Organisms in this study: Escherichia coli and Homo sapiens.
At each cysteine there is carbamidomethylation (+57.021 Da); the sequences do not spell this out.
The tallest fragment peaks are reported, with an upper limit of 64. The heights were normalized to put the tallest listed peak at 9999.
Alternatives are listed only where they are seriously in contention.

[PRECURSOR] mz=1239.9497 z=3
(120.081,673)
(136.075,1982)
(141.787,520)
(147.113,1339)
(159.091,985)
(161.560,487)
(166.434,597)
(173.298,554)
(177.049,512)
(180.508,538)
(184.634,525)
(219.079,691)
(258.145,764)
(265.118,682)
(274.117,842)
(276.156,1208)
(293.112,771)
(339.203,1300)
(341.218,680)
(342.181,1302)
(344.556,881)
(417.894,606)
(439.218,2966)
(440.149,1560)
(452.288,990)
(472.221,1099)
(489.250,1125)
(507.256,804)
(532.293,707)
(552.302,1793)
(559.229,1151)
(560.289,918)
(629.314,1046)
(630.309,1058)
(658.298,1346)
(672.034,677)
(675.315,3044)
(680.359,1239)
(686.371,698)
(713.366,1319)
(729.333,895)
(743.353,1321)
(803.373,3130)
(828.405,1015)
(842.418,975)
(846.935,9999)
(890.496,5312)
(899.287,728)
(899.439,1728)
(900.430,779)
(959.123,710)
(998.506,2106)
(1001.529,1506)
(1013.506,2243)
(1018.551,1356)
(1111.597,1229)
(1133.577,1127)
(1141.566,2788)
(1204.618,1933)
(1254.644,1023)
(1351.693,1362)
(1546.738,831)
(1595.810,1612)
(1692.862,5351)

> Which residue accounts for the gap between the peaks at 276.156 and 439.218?
With a residue mass of 163.063, tyrosine (Y) matches the gap of 163.062.

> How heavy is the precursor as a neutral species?
Applying (m/z − 1.00728) × 3 yields 3716.827 Da.

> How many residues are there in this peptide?
Number of residues: 32.

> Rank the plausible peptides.
AVDWWALGVLIYEM(+15.99)AAGYPPFFADQPIQIYEK
Conf.: very high
Lower-ranked matches: none close

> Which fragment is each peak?
y1	147.113
y2	276.156
y3	439.218
y4	552.302
y5	680.359
y7	890.496
y8	1018.551
y9	1133.577
y10	1204.618
y11	1351.693
y13	1595.810
y14	1692.862
y14^2+	846.935
b4	472.221
b5	658.298
b6	729.333
b7	842.418
b8	899.439
b9	998.506
b10	1111.597
y8-NH3	1001.529
a3	258.145
a5	630.309
int. M(+15.99)A	219.079
int. YE-CO	265.118
int. YE	293.112
int. QPI	339.203
int. ALGV	341.218
int. PPF	342.181
int. YEM(+15.99)	440.149
int. PIQI	452.288
int. PPFF	489.250
int. DWWA	559.229
int. PPFFA	560.289
int. PPFFAD	675.315
Imm-F	120.081
Imm-Y	136.075
Imm-W	159.091
b8 M+1	900.430

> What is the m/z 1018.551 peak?
The signal at m/z 1018.551 is annotated y8: the last 8 residues (QPIQIYEK), charge 1+.

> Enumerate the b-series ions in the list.
b4, b5, b6, b7, b8, b9 and b10.

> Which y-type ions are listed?
y1, y2, y3, y4, y5, y7, y8, y9, y10, y11, y13 and y14.